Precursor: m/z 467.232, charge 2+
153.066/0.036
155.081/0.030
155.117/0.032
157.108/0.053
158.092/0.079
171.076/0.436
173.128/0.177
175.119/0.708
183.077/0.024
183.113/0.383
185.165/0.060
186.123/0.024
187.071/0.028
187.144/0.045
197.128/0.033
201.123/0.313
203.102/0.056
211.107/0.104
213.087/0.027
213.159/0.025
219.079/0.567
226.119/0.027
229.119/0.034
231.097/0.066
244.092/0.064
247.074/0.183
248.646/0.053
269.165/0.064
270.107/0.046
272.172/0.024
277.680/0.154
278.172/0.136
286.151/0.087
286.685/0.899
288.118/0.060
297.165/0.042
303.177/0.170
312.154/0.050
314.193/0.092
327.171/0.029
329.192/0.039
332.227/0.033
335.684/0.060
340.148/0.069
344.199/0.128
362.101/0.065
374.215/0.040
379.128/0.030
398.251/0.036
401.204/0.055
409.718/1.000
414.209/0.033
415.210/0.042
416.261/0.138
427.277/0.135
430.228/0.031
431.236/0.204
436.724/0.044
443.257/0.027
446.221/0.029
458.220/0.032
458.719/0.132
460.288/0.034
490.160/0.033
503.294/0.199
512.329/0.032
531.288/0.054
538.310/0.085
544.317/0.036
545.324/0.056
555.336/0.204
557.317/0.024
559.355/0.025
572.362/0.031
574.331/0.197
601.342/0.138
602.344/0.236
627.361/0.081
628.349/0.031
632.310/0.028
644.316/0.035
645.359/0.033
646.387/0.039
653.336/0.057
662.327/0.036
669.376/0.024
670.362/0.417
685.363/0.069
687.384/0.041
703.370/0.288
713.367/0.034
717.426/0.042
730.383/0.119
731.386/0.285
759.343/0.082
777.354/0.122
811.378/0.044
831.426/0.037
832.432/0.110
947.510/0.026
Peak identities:
409.718  y6^2+
286.685  y4^2+
175.119  y1
219.079  a2
670.362  y5-17
555.336  y4-17
247.074  b2
278.172  y4-17^2+
427.277  y3-17
458.719  precursor-17^2+
344.199  y5^2+
314.193  y2-17
759.343  b6
158.092  y1-17
362.101  b3
244.092  int. DQ
335.684  y5-17^2+
401.204  y6-17^2+
157.108  y1-18
687.384  y5
398.251  int. QLR
490.160  b4
572.362  y4
669.376  y5-18
Assignment: DMDQLRR (very high)
Elemental formula: C36H64N14O13S
Calculated mass: 932.4498 Da
Backbone bonds with an ion: 5 of 6
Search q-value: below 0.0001
Protein's organism: Ruegeria pomeroyi
Neutral mass: 932.449 Da
Likely interfering peptide: VTEGLGAGAR, charge 2, m/z 465.75; its peaks: b2 201.123, y3 303.177, y4 374.215, y5 431.236, y6 544.317, y7 601.342, y8 730.383, y9 831.426

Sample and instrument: Organisms in this study: Alteromonas macleodii and Ruegeria pomeroyi DSS-3. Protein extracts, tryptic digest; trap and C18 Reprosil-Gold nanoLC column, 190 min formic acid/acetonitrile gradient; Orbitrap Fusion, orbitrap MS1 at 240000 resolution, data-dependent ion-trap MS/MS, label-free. The sample: strain: DSS-3; material: cells; medium: acetate. Enzyme: trypsin. MS/MS acquired on Orbitrap Fusion.